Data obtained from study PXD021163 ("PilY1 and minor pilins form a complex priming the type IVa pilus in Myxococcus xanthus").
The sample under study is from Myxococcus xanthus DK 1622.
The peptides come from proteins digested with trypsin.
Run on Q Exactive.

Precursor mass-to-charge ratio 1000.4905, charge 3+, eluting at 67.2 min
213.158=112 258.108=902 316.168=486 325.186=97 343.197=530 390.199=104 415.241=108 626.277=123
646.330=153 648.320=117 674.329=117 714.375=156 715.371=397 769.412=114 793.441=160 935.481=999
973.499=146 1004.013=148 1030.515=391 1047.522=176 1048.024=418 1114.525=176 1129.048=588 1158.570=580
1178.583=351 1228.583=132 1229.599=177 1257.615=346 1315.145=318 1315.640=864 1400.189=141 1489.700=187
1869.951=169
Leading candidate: AEGIDGTVYSHPIGLHGHGAGPMVGLWDR (confidence 0.99)
Elemental formula: C133H199N39O39S; Calculated monoisotopic mass: 2998.4508 Da; Mass error: -0.4 ppm; Explained intensity: 71%; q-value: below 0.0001; Protein: Lipoprotein (MXAN_7220, Q1CW90); Protein's organism: Myxococcus xanthus; Precursor neutral mass: 2998.450 Da
Peak annotations: y18++ (935.481); b3 (258.108); y25++ 13C (1315.640); y21++ (1129.048); y11 (1158.570); y20++ 13C (1048.024); y9 (1030.515); y22++ (1178.583); y24++ (1257.615); y25++ (1315.145); y14 (1489.700); y20++ (1047.522); y18 (1869.951); y5 (646.330); y19++ (1004.013); y8 (973.499); y27++ (1400.189); b7-H2O (626.277); y12++ (648.320)